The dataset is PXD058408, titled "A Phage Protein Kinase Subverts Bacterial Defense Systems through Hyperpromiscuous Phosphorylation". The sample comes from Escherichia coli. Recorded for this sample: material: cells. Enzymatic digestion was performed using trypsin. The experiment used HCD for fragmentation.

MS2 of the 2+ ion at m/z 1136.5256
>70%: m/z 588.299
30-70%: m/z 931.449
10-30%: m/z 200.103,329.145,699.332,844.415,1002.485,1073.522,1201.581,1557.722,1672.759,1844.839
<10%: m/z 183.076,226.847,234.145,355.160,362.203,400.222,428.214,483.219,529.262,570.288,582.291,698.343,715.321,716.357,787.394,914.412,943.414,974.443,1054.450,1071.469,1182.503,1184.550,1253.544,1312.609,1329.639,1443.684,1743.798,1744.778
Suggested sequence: AQEVTADNNQQAASGAQPEQSK
Match confidence: 99%
Modified residues: none
Elemental formula: C90H146N30O39
Theoretical neutral mass: 2271.0363 Da
Error: +0.1 ppm
Share of listed intensity explained: 96%
Protein match: Multidrug efflux pump subunit AcrA (acrA, P0AE07)
Taxon: Escherichia coli
Labelled peaks: 234.145 = y2, 362.203 = y3, 588.299 = y5, 716.357 = y6, 787.394 = y7, 844.415 = y8, 931.449 = y9, 1002.485 = y10, 1073.522 = y11, 1201.581 = y12, 1329.639 = y13, 1443.684 = y14, 1557.722 = y15, 1672.759 = y16, 1743.798 = y17, 1844.839 = y18, 200.103 = b2, 329.145 = b3, 428.214 = b4, 529.262 = b5, 715.321 = b7, 943.414 = b9, 1071.469 = b10, 570.288 = y5-H2O, 698.343 = y6-H2O, 699.332 = y6-NH3, 1184.550 = y12-NH3, 1312.609 = y13-NH3, 183.076 = b2-NH3, 582.291 = b6-H2O, 1054.450 = b10-NH3, 1182.503 = b11-NH3, 1253.544 = b12-NH3, 400.222 = a4, 355.160 = QPE internal, 483.219 = QPEQ internal